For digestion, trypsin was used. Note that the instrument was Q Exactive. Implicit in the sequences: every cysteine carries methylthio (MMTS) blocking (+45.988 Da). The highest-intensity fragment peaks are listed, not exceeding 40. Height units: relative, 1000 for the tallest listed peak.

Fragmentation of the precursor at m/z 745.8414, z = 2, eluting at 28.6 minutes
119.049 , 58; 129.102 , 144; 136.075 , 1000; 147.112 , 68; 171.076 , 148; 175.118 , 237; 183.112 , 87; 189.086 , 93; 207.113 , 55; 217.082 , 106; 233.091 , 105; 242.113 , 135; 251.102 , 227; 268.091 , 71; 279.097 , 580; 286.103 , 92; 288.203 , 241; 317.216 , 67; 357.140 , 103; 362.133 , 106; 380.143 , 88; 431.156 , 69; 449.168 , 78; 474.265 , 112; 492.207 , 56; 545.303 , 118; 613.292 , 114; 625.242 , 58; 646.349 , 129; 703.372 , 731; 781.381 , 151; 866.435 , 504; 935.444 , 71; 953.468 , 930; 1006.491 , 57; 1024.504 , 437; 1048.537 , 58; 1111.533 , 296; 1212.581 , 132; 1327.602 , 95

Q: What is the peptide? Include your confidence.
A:
- YDTSASYGTAGELR (0.99)

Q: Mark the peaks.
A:
- 136.075: Y immonium
- 953.468: y9
- 703.372: y7
- 279.097: b2
- 866.435: y8
- 1024.504: y10
- 1111.533: y11
- 288.203: y2
- 175.118: y1
- 251.102: a2
- 171.076: int. TS-H2O
- 1212.581: y12
- 646.349: y6
- 545.303: y5
- 474.265: y4
- 217.082: int. DT
- 362.133: b3-H2O
- 1327.602: y13
- 189.086: int. TS
- 380.143: b3
- 449.168: b4-H2O
- 935.444: y9-H2O
- 625.242: b6
- 1006.491: y10-H2O